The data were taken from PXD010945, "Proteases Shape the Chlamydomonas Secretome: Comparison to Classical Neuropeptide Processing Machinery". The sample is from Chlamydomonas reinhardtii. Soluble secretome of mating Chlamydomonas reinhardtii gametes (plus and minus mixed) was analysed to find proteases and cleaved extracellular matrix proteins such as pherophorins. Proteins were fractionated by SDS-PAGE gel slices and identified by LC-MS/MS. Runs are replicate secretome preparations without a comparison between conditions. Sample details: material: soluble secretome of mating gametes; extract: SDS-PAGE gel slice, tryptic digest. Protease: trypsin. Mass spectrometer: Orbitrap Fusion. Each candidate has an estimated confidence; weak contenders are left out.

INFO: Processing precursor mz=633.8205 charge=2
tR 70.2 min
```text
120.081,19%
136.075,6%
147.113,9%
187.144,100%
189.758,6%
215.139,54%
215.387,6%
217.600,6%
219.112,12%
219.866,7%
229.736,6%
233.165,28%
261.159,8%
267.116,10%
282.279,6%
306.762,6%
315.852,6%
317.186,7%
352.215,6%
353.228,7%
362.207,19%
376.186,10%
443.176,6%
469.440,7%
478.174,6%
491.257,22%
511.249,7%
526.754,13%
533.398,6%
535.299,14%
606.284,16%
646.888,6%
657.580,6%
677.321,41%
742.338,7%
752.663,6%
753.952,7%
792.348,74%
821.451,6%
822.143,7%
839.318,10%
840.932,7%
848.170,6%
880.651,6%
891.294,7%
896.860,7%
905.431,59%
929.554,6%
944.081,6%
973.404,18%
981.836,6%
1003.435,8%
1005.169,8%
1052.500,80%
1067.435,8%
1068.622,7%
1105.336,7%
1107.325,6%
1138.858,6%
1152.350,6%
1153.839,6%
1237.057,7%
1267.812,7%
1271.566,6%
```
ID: TLFLDADQTSR, secure
Modified residues: none
Monoisotopic mass: 1265.6252 Da
Error: +1.0 ppm
Explained intensity: 60%
Backbone bonds with an ion: 6 of 10
Protein: Methyltransferase type 11 domain-containing protein (CHLRE_03g156400v5, A0A2K3DW21)
Residues: 89-99
Organism: Chlamydomonas reinhardtii
Interpreted peaks:
```text
120.081,19% F immonium
136.075,6% ?
147.113,9% ?
187.144,100% a2
189.758,6% ?
215.139,54% b2
215.387,6% ?
217.600,6% ?
219.112,12% ?
219.866,7% ?
229.736,6% ?
233.165,28% int(LF-28)
261.159,8% int(LF)
267.116,10% ?
282.279,6% ?
306.762,6% ?
315.852,6% ?
317.186,7% ?
352.215,6% ?
353.228,7% ?
362.207,19% b3
376.186,10% int(FLD)
443.176,6% ?
469.440,7% ?
478.174,6% ?
491.257,22% y4
511.249,7% ?
526.754,13% y9^2
533.398,6% ?
535.299,14% ?
606.284,16% y5
646.888,6% ?
657.580,6% ?
677.321,41% y6
742.338,7% ?
752.663,6% ?
753.952,7% ?
792.348,74% y7
821.451,6% ?
822.143,7% ?
839.318,10% ?
840.932,7% ?
848.170,6% ?
880.651,6% ?
891.294,7% ?
896.860,7% ?
905.431,59% y8
929.554,6% ?
944.081,6% ?
973.404,18% ?
981.836,6% ?
1003.435,8% ?
1005.169,8% ?
1052.500,80% y9
1067.435,8% ?
1068.622,7% ?
1105.336,7% ?
1107.325,6% ?
1138.858,6% ?
1152.350,6% ?
1153.839,6% ?
1237.057,7% ?
1267.812,7% ?
1271.566,6% ?
```